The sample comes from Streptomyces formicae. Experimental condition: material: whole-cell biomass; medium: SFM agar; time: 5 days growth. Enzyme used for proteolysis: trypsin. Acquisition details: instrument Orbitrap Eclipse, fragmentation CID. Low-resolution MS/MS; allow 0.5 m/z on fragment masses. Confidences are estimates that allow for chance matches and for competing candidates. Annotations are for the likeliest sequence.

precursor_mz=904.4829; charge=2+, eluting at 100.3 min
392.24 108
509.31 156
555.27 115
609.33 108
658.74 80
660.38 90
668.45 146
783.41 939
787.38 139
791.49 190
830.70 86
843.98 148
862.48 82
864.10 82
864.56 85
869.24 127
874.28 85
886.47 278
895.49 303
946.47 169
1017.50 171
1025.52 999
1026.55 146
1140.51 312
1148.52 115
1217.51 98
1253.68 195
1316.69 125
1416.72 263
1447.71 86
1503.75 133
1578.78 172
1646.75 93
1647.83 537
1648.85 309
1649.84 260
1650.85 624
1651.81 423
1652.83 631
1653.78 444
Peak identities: 660.38 y6, 791.49 y7 +M, 862.48 y8 +A, 1025.52 y9 +Y, 1140.51 y10 +D, 1253.68 y11 +L, 1416.72 y12 +Y, 392.24 b1 +(+304.21)-S, 555.27 b2 +Y, 668.45 b3 +L, 783.41 b4 +D, 946.47 b5 +Y, 1017.50 b6 +A, 1148.52 b7 +M, 1447.71 b10 +SVI, 1217.51 b8-H2O, 1316.69 b9-H2O, 658.74 b9-H2O^2+, 895.49 prec-H2O^2+, 1026.55 y9 isotope
Peptide: (+304.21)-SYLDYAMSVIVSR 0.99
Modifications: a TMTpro tag on the N-terminus; Monoisotopic mass: 1806.9511 Da; Precursor mass error: +0.1 ppm; Matched intensity: 49%; Species: Streptomyces formicae; Order taken from the database: S8-I10, V11-R13